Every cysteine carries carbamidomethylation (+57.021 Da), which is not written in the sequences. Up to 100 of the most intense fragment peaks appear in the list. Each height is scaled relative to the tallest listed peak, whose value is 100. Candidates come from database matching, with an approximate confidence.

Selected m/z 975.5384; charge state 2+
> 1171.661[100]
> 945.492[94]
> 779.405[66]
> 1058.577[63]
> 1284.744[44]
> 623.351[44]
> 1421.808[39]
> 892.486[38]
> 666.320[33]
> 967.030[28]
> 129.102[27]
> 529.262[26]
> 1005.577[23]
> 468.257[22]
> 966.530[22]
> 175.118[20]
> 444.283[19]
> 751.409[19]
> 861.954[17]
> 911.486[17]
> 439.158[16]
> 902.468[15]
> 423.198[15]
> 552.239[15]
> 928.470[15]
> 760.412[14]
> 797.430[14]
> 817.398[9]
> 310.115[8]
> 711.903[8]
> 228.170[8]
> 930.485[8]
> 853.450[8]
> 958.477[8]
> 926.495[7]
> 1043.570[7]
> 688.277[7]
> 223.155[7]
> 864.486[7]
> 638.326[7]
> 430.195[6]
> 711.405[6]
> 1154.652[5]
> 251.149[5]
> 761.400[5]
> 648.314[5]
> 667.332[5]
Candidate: VKEGDHIIIGQCRPLSK, 65%; or VKEGDHLIIGQCRPLSK, 20%; or other, 15%
The sequence fits with Ile and with Leu.
Measured neutral mass: 1949.062 Da
Annotation under the best match: y1-H2O at 129.102, int. HI-CO at 223.155, b2 at 228.170, int. HI at 251.149, int. GDH at 310.115, int. GDHI at 423.198, int. KEGD at 430.195, int. EGDH at 439.158, y4 at 444.283, b5 at 529.262, a6 at 638.326, b6-H2O at 648.314, b6 at 666.320, b12-NH3(2+) at 667.332, y12(2+) at 711.405, y12(2+)+i at 711.903, a7 at 751.409, y6 at 760.412, b7-H2O at 761.400, b7 at 779.405, y14(2+) at 797.430, y15(2+) at 861.954, b8 at 892.486, y8-NH3 at 928.470, y8 at 945.492, parent-H2O(2+) at 966.530, parent-H2O(2+)+i at 967.030, b9 at 1005.577, y9 at 1058.577, y10 at 1171.661, y11 at 1284.744, y12 at 1421.808

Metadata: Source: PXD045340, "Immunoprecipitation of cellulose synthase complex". Sample organism: Arabidopsis thaliana. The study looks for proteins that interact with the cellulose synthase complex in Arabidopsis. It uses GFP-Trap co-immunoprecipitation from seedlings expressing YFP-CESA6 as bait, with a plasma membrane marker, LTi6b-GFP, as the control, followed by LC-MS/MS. The sample: material: seedlings; genotype: expressing LTi6b-GFP; treatment: control bait LTi6b-GFP; time: 10 days old; extract: GFP-Trap immunoprecipitation, on-bead trypsin digest. Protein cleavage by trypsin. Spectra were recorded on Q Exactive using HCD fragmentation.